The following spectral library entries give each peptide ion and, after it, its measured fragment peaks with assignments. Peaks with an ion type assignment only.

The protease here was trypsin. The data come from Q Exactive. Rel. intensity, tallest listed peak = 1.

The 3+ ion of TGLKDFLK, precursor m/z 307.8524
130.086: 0.257 y(1)-NH3
131.081: 0.024 a(2)
143.118: 0.303 int(GL-CO)
147.113: 0.263 y(1)
159.077: 0.038 b(2)
171.113: 0.046 int(GL)
233.165: 0.028 int(FL-CO)
235.108: 0.117 int(DF-CO)
242.186: 0.032 y(2)-H2O
243.171: 0.039 y(2)-NH3
244.130: 0.072 int(KD)
260.197: 0.118 y(2)
261.159: 0.012 int(FL)
263.102: 0.065 int(DF)
317.185: 0.035 y(5)-NH3++
357.213: 0.030 int(LKD)
376.187: 0.023 int(DFL)
391.200: 0.034 int(KDF)
407.266: 0.112 y(3)
414.235: 0.104 int(GLKD)
504.285: 0.076 y(4)-H2O
522.292: 0.241 y(4)
632.371: 0.030 y(5)-H2O
650.385: 0.441 y(5)
662.351: 0.019 b(6)
763.472: 0.175 y(6)
820.492: 1.000 y(7)
921.539: 0.135 p
Probability correct: 99%